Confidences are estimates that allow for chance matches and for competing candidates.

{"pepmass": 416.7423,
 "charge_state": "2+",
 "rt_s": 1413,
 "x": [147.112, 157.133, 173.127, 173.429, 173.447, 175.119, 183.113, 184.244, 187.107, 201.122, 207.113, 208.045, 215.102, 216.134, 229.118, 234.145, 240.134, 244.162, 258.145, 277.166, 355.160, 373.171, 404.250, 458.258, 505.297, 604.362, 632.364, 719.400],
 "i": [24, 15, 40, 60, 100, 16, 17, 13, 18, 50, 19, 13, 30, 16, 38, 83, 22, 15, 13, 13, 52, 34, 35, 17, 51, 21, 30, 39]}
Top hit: IDVTGISK, 99%
Calculated mass: 831.4702 Da; Precursor mass error: -0.2 ppm; Matched intensity: 48%; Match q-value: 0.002; From protein: Large ribosomal subunit protein uL3 (rplC, Q18CG0); Residues: 106-113; Neutral mass: 831.470 Da; Order not fixed by the main ion series: G5-I6
What each peak is:
* 147.112 = y(1)
* 201.122 = a(2)
* 216.134 = y(2)-H2O
* 229.118 = b(2)
* 234.145 = y(2)
* 240.134 = internal-VTG-H2O
* 258.145 = internal-VTG
* 373.171 = internal-DVTG
* 404.250 = y(4)
* 505.297 = y(5)
* 604.362 = y(6)
* 719.400 = y(7)

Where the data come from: Sample from Clostridioides difficile 630. RNA-binding proteins of Clostridium difficile strain 630 were captured from cell lysate with biotinylated bait RNAs on streptavidin beads and identified by mass spectrometry. Sample conditions: strain: 630; material: cell lysate; extract: RNA-bait pull-down eluate (streptavidin beads). The enzyme used for digestion was trypsin. Acquisition details: instrument Orbitrap Fusion, fragmentation HCD.